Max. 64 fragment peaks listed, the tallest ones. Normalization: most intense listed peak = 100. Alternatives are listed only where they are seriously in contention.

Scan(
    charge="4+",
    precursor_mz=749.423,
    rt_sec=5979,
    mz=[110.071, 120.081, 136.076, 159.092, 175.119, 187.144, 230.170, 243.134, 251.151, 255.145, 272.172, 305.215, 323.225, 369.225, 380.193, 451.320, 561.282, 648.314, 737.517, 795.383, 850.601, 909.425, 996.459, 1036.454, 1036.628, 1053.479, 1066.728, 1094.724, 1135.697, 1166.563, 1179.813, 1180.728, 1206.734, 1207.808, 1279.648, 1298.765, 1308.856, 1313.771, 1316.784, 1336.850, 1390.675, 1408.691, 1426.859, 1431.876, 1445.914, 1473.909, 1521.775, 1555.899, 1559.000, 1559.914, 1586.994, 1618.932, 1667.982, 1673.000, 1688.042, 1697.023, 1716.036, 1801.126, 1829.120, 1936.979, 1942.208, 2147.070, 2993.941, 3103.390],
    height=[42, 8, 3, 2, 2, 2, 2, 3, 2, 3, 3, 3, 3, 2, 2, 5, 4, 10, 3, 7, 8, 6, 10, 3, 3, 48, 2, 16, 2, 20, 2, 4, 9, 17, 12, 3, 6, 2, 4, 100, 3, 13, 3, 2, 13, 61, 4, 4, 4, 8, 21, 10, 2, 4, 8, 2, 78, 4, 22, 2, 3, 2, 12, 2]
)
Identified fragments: immonium H at 110.071, immonium F at 120.081, y1 at 175.119, internal LE at 243.134, internal HL at 251.151, y2-NH3 at 255.145, y2 at 272.172, cleaved tag at 305.215, internal LEH at 380.193, y5 at 561.282, y6 at 648.314, b1 at 737.517, y7 at 795.383, b2 at 850.601, y8 at 909.425, y9 at 996.459, y10-NH3 at 1036.454, y10 at 1053.479, a4 at 1066.728, b4 at 1094.724, y11 at 1166.563, a5 at 1179.813, b5 at 1207.808, y12 at 1279.648, a6 at 1308.856, b6 at 1336.850, y13-H2O at 1390.675, y13 at 1408.691, a7 at 1445.914, b7 at 1473.909, y14 at 1521.775, a8 at 1559.000, b8 at 1586.994, a9 at 1688.042, b9 at 1716.036, a10 at 1801.126, b10 at 1829.120, b11 at 1942.208
Rank 1: [TMTpro]-K[TMTpro]LPFLEHLELIGSNFSSAMPR, 99%
Calculated monoisotopic mass: 2993.6658 Da; Backbone bonds with an ion: 17 of 20; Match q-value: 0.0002; Measured neutral mass: 2993.663 Da; Residues the ladder does not order: P3-F4, S17-M19

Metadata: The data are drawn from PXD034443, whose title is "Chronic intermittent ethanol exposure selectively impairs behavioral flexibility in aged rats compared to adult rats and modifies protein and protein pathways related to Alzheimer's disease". The sample is from Rattus norvegicus. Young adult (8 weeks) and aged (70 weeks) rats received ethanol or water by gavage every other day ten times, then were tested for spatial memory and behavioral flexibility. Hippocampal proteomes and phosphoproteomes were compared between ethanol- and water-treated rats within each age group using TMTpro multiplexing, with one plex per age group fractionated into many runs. Recorded for this sample: material: hippocampus; time: young adult (8 weeks old at start); tmt mix: ethanol gavage and water gavage rats; fraction: 2. Peptides were produced with trypsin as the protease. Spectra were acquired on Q Exactive HF.